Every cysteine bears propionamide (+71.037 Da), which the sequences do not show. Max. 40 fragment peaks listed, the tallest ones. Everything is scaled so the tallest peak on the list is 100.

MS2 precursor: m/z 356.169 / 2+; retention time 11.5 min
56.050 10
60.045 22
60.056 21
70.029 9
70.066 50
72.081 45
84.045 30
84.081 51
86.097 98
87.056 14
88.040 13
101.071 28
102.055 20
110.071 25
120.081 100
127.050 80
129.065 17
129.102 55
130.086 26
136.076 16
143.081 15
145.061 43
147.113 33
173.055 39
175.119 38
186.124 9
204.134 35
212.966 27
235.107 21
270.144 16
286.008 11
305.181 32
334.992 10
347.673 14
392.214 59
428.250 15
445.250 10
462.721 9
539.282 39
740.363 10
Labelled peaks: 147.113 -> y1, 204.134 -> y2, 305.181 -> y3, 392.214 -> y4, 539.282 -> y5, 270.144 -> y5^2, 173.055 -> b2, 129.102 -> y1-H2O, 130.086 -> y1-NH3, 186.124 -> y2-H2O, 145.061 -> a2, 60.045 -> imm S, 84.081 -> imm K-NH3, 88.040 -> imm D, 120.081 -> imm F
Candidate: GDFSTGK
Confidence in the match: 0.98
Modified residues: none | Explained intensity: 47% | Bonds covered: 5 of 6 | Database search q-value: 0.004 | Protein: Thyroid hormone receptor associated protein 3 (THRAP3, A0A3Q1NI32) | Measured neutral mass: 710.323 Da | Residues whose order the peaks leave open: G1-D2

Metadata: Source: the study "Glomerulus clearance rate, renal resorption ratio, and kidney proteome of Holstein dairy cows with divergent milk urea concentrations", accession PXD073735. The sample was obtained from Bos taurus. Proteolysis was carried out with trypsin. MS instrument: Q Exactive HF.